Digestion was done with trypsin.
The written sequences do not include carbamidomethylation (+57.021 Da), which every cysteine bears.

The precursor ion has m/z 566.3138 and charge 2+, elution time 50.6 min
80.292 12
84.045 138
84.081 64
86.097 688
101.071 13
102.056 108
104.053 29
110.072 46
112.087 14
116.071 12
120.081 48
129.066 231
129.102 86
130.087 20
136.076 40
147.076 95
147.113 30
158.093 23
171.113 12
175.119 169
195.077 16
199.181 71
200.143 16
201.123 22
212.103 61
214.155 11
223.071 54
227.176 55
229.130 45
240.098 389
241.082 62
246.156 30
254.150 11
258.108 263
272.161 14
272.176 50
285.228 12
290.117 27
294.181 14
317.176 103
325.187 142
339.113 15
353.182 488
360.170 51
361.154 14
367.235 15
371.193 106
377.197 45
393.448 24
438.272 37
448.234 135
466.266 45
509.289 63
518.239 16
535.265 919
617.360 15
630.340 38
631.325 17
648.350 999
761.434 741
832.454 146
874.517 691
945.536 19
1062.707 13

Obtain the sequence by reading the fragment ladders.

With m/z 566.3138 and charge 2+, the precursor has a neutral mass of 1130.613 Da.

Start at 19.018 (water plus a proton) and follow the y series from the C-terminus:
y1 175.119: +156.101 = R
y2 246.156: +71.037 = A
y3 377.197: +131.041 = M
y4 448.234: +71.037 = A
y5 535.265: +87.031 = S
y6 648.350: +113.085 = L/I
y7 761.434: +113.084 = L/I
y8 874.517: +113.083 = L/I
Final y -> MH+: 257.10 = a gap (could be A + W, or C(+57.02) + P, or E + Q, in either order)

The b series is read from the N-terminus and starts from a proton (1.007):
b2 258.108: +257.101 = a gap (could be A + W, or C(+57.02) + P, or E + Q, in either order)
b3 371.193: +113.085 = L/I

Together the steps give [gap 257.101]LLLSAMAR, with each open stretch written as its mass. L is written for L/I.

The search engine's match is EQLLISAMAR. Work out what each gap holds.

257.101: EQ, 257.101 by calculation
Total: 1130.612 Da calculated, 1130.613 Da from the precursor.

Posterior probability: 99%
Fragment ions:
175.119: y1
246.156: y2
377.197: y3
448.234: y4
535.265: y5
648.350: y6
761.434: y7
874.517: y8
258.108: b2
371.193: b3
158.093: y1-NH3
229.130: y2-NH3
360.170: y3-NH3
518.239: y5-NH3
630.340: y6-H2O
631.325: y6-NH3
240.098: b2-H2O
241.082: b2-NH3
353.182: b3-H2O
466.266: b4-H2O
102.056: a1
199.181: int(LL-CO)
201.123: int(IS)
227.176: int(LL)
254.150: int(ISA-H2O)
272.161: int(ISA)
290.117: int(SAM)
361.154: int(SAMA)
84.045: imm E-H2O
86.097: imm L/I
101.071: imm Q
104.053: imm M
112.087: imm R-NH3